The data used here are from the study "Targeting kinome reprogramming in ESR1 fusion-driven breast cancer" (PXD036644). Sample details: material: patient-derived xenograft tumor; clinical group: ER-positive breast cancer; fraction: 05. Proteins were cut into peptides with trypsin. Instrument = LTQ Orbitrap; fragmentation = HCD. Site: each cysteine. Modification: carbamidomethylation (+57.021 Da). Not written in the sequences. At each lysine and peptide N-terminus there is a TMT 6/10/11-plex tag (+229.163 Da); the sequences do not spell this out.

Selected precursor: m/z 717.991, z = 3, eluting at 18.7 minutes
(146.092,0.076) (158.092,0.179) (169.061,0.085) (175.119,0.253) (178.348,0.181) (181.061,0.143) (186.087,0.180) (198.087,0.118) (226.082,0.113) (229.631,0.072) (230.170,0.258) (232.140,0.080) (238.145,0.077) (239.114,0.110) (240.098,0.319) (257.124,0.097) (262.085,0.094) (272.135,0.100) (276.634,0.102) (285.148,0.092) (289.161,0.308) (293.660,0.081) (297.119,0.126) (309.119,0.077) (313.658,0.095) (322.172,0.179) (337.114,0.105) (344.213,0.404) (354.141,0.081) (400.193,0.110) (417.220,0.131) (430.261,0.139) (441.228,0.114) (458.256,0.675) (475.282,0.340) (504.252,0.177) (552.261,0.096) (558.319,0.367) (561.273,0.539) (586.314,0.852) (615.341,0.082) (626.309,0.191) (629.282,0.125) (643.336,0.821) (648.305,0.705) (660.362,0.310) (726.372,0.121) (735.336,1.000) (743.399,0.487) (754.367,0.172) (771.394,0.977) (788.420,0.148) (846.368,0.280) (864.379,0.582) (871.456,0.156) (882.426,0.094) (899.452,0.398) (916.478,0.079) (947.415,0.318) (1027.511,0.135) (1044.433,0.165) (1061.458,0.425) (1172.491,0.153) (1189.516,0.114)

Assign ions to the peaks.
y1 +R = 175.119; y2 +G = 232.140; y3 +G = 289.161; y4 +Q = 417.220; y5 +S = 504.252; y6 +G = 561.273; y7 +S = 648.305; y8 +S = 735.336; y9 +E = 864.379; b1 +N = 344.213; b2 +N = 458.256; b3 +Q = 586.314; b4 +G = 643.336; b5 +Q = 771.394; b6 +Q = 899.452; b7 +Q = 1027.511; y1-NH3 = 158.092; y3-NH3 = 272.135; y4-NH3 = 400.193; y9-H2O = 846.368; y10-CH4SO = 947.415; y11-CH4SO = 1061.458; y12-CH4SO = 1189.516; b2-NH3 = 441.228; b4-NH3 = 626.309; b5-NH3 = 754.367; b6-NH3 = 882.426; a2 = 430.261; a3 = 558.319; a4 = 615.341; a5 = 743.399; a6 = 871.456; int(QG) = 186.087; int(QQ) = 257.124; int(NM(+15.99)) = 262.085; intact tag = 230.170

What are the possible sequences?
NNQGQQQNM(+15.99)ESSGSQGGR
Conf.: 0.99

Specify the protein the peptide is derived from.
TATA-binding protein-associated factor 2N (TAF15, Q92804, Homo sapiens), residues 84 to 101.

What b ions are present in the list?
b1, b2, b3, b4, b5, b6 and b7.

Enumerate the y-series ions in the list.
y1, y2, y3, y4, y5, y6, y7, y8 and y9.

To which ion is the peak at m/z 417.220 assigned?
mz=417.220; ion=y4; description=the last 4 residues (QGGR), charge 1+